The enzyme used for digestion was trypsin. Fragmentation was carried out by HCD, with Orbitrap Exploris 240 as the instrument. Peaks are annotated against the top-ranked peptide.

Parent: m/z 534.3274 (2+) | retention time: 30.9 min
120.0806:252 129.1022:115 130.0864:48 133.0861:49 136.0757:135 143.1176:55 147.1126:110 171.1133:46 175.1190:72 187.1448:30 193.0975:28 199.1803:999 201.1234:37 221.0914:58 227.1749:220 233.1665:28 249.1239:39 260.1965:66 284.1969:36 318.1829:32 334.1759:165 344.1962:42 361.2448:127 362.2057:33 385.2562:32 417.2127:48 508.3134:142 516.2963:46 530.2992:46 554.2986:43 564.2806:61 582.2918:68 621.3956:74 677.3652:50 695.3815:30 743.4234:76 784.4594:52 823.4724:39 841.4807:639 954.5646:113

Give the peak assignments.
y_1 +K = 147.1126 | y_2 +L = 260.1965 | y_3 +T = 361.2448 | y_4 +F = 508.3134 | y_5 +I = 621.3956 | y_6 +Y = 784.4594 | y_7 +G = 841.4807 | y_8 +I = 954.5646 | b_2 +II = 227.1749 | b_3 +G = 284.1969 | y_1-H2O = 129.1022 | y_1-NH3 = 130.0864 | y_7-H2O = 823.4724 | a_2 = 199.1803 | int IG-CO = 143.1176 | int IG = 171.1133 | int GY-CO = 193.0975 | int GY = 221.0914 | int FT = 249.1239 | int IGY = 334.1759 | int IFT-H2O = 344.1962 | int IFT = 362.2057 | Imm-F = 120.0806 | Imm-Y = 136.0757

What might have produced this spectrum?
IIGYIFTLK (confident)

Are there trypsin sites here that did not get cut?
It has none.

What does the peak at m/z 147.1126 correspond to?
m/z 147.1126 is y_1: the last residue (K), charge 1+.

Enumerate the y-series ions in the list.
y1, y2, y3, y4, y5, y6, y7 and y8.

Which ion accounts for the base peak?
Peak m/z 199.1803 -> a_2: the first 2 residues (II), charge 1+, minus CO.